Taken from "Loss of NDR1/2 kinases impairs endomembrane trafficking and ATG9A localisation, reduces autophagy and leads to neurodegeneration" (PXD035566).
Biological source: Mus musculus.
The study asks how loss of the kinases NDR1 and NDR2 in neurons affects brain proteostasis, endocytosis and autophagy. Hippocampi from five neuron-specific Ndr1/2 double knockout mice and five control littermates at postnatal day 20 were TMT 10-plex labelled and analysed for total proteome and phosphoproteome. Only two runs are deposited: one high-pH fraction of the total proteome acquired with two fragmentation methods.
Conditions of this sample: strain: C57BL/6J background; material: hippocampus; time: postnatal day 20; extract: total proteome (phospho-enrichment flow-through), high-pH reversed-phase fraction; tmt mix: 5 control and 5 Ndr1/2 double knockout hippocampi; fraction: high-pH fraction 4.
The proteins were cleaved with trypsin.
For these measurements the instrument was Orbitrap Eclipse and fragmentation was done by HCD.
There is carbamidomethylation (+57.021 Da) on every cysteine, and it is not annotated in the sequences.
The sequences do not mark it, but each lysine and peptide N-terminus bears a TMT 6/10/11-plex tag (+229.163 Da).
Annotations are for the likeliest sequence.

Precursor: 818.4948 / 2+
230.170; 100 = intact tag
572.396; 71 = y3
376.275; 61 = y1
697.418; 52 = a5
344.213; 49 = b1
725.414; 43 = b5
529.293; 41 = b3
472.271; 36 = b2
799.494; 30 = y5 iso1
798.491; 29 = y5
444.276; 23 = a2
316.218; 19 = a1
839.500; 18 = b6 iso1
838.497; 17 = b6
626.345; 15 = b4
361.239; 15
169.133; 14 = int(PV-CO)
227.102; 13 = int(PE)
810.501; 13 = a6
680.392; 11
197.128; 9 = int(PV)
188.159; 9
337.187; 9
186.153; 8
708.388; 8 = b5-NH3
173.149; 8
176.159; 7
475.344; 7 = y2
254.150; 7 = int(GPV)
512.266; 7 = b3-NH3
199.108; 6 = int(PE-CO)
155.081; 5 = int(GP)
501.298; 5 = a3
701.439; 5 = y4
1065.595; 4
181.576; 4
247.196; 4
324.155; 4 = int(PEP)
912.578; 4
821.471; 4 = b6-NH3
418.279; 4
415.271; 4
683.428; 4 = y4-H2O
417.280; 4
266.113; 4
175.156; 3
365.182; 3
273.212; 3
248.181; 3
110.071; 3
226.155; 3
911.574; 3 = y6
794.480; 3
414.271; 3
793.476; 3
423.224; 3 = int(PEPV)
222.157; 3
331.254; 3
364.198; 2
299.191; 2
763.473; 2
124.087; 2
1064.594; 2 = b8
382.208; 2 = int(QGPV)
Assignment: NQGPVIPEPVK
Confidence in the match: high
Modifications: only the fixed ones
Molecular formula: C69[13C]8H128N16[15N]2O20
Calculated mass: 1634.9761 Da
Mass error: -0.7 ppm
Intensity explained: 84%
Cleavages seen: 10 of 10
Protein match: Microtubule-associated protein 6 (Map6, Q7TSJ2)